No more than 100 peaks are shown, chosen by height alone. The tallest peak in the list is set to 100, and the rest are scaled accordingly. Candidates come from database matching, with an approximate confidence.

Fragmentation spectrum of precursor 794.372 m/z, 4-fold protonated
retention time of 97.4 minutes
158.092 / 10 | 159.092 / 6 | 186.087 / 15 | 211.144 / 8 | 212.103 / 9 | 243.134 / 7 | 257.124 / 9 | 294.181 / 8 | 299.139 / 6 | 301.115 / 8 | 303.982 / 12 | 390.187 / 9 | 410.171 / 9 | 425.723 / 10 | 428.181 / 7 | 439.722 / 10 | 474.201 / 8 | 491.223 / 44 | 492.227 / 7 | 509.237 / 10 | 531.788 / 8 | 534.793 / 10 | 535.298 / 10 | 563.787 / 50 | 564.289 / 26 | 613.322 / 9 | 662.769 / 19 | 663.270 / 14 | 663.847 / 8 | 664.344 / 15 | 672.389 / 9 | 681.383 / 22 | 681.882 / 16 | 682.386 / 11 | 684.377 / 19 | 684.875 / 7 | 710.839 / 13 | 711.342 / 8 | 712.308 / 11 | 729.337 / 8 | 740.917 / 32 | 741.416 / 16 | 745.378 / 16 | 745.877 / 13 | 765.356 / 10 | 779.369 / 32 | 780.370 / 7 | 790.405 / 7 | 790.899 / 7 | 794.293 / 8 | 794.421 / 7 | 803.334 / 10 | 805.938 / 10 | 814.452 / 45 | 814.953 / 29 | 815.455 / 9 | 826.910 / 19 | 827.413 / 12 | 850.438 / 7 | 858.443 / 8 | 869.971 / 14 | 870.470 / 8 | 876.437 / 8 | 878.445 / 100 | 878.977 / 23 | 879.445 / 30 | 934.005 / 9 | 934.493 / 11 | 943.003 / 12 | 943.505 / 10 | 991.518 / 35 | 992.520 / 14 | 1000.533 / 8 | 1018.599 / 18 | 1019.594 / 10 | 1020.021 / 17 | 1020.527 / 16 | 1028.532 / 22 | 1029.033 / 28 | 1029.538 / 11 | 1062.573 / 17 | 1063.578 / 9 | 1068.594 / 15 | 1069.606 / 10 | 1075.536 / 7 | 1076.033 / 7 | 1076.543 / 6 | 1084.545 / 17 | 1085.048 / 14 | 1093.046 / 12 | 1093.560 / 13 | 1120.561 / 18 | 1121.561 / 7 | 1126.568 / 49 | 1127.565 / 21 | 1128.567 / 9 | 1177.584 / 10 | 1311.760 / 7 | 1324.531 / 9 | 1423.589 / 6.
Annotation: 1126.568 = y_9 | 563.787 = y_9^2 | 613.322 = y_10^2 | 663.847 = y_11^2 | 745.378 = y_12^2 | 826.910 = y_13^2 | 876.437 = y_14^2 | 186.087 = b_2 | 257.124 = b_3 | 1324.531 = b_11 | 662.769 = b_11^2 | 1423.589 = b_12 | 712.308 = b_12^2 | 1062.573 = y_9-CH4SO | 531.788 = y_9-CH4SO^2 | 1177.584 = b_20-H2O^2 | 158.092 = a_2 | 410.171 = internal-YYT-H2O | 428.181 = internal-YYT | 159.092 = immonium W | 564.289 = y_9^2 isotope | 663.270 = b_11^2 isotope | 745.877 = y_12^2 isotope | 827.413 = y_13^2 isotope | 1063.578 = y_9-CH4SO isotope | 1127.565 = y_9 isotope | 1128.567 = y_9 2nd isotope
Peptide: NAAWQHEGWDEVVYYTVPLIQHM[Oxidation]ESR (secure)
Chemical formula: C143H204N38O43S | Calculated monoisotopic mass: 3173.4665 Da | Source protein: Protein NipSnap homolog 2 (nipsnap2, Q9PU58) | Residues: 250-275 | Taxon: Danio rerio | Precursor neutral mass: 3173.459 Da | Stretches of unproven order: N1-A2, W4-E11, P18-R26

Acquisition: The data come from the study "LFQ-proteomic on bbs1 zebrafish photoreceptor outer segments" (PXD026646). The sample comes from Danio rerio. Sample details: material: photoreceptor outer segments (retina); genotype: wild type sibling; time: adult, 5 months; extract: sucrose gradient enriched outer segments. Proteolytic enzyme: trypsin. The instrument in this experiment was Q Exactive HF; ions were fragmented by HCD.